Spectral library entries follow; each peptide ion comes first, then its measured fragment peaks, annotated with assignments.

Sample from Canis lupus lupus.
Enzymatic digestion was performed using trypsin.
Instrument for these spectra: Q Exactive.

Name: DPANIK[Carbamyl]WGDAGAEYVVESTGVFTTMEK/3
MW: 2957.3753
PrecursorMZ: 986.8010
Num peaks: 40
229.1176 17 VE internal
235.1438 14 YV-CO internal
258.1075 15 GAE internal
258.1431 12 y2-H2O
263.1376 14 YV internal
398.1672 38 b4
407.1957 20 y3
508.2423 43 y4
511.2497 53 b5
584.7716 44 b11++
609.2889 40 y5
611.7755 14 b12-NH3++
620.2920 49 b12++
642.0553 14
665.3241 19 b6-NH3
682.3492 44 b6
684.8103 49 b13++
687.2762 14
756.3558 72 y6
766.3456 21 b14++
851.3985 18 b7-NH3
855.4283 29 y7
868.4342 33 b7
912.4470 92 y8
1013.4977 49 y9
1040.4761 14 b9
1094.4897 13 b10-NH3
1100.5276 95 y10
1111.5078 25 b10
1151.5151 14 b11-NH3
1168.5405 20 b11
1211.5516 14 y11-H2O
1229.5721 100 y11
1239.5653 25 b12
1325.6046 14
1328.6371 97 y12
1351.5924 19 b13-NH3
1368.6189 75 b13
1427.7056 19 y13
1531.6792 15 b14
Match probability: 85%